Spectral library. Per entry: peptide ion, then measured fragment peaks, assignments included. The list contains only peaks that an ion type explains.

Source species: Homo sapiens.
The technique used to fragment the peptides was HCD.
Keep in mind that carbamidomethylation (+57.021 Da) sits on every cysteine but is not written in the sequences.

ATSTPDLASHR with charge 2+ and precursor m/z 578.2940
145.098 ... 1198 a2
155.083 ... 442 b2-H2O
161.093 ... 400 internal TS-CO
171.078 ... 839 internal TS-H2O
173.093 ... 1931 b2
175.120 ... 778 y1
189.089 ... 316 internal TS
213.089 ... 613 internal PD
242.115 ... 1039 b3-H2O
312.179 ... 279 y2
343.164 ... 1416 b4-H2O
389.208 ... 220 y7-H2O(2+)
398.212 ... 3767 y7(2+)
439.732 ... 449 y8-H2O(2+)
448.736 ... 862 y8(2+)
470.251 ... 1359 y4
483.249 ... 307 y9-H2O(2+)
492.253 ... 484 y9(2+)
542.775 ... 296 y10(2+)
569.290 ... 257 p-H2O(2+)
583.335 ... 2683 y5
698.363 ... 1021 y6
778.394 ... 370 y7-NH3
795.416 ... 10000 y7
896.464 ... 833 y8
983.497 ... 2155 y9
ID confidence: 0.99

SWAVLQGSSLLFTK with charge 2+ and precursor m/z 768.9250
120.081 ... 3938 imm. F
129.103 ... 3679 y1-H2O
130.085 ... 927 y1-NH3
147.113 ... 1283 y1
159.092 ... 1554 imm. W
173.128 ... 1074 internal SL-CO
201.123 ... 932 internal SL
242.151 ... 1333 internal LQ
246.124 ... 4561 a2
248.161 ... 881 y2
249.122 ... 1256 internal FT
274.119 ... 7847 b2
345.154 ... 10000 b3
395.228 ... 2539 y3
444.222 ... 3359 b4
508.317 ... 1323 y4
852.481 ... 6030 y8
963.510 ... 2817 y9-NH3
980.537 ... 4431 y9
1093.627 ... 6973 y10
1192.682 ... 1032 y11
1263.713 ... 1556 y12
ID confidence: 0.99

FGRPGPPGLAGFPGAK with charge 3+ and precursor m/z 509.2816
120.081 ... 6890 imm. F
129.103 ... 2617 y1-H2O
130.087 ... 1190 y1-NH3
147.113 ... 1628 y1
155.082 ... 2373 internal PG
218.150 ... 715 y2
226.119 ... 2391 internal PGA
275.171 ... 1038 y3
306.666 ... 1185 b6(2+)
354.212 ... 1000 y4-H2O
361.198 ... 1392 b3
372.224 ... 10000 y4
458.251 ... 781 b4
515.274 ... 3450 b5
576.315 ... 3606 y6
647.352 ... 4009 y7
738.406 ... 1165 a8
766.399 ... 3994 b8
817.458 ... 899 y9
ID confidence: 0.99

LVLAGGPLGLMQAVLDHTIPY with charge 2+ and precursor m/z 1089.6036
185.128 ... 530 internal LA
185.164 ... 2507 a2
213.159 ... 4895 b2
279.133 ... 10000 y2
284.195 ... 661 internal VLA
299.171 ... 612 internal QAV
326.242 ... 2766 b3
341.217 ... 632 internal VLAG
397.278 ... 729 b4
467.223 ... 580 internal LDHT
483.329 ... 707 a6
511.322 ... 908 b6
608.374 ... 610 b7
630.325 ... 566 y5
721.459 ... 503 b8
778.480 ... 634 b9
891.566 ... 615 b10
1287.630 ... 977 y11
1457.742 ... 1166 y13
1667.883 ... 963 y15
1668.880 ... 1158 y15 13C
1781.915 ... 1151 y17
1900.072 ... 803 b19
1901.063 ... 1083 b19 13C
ID confidence: 0.99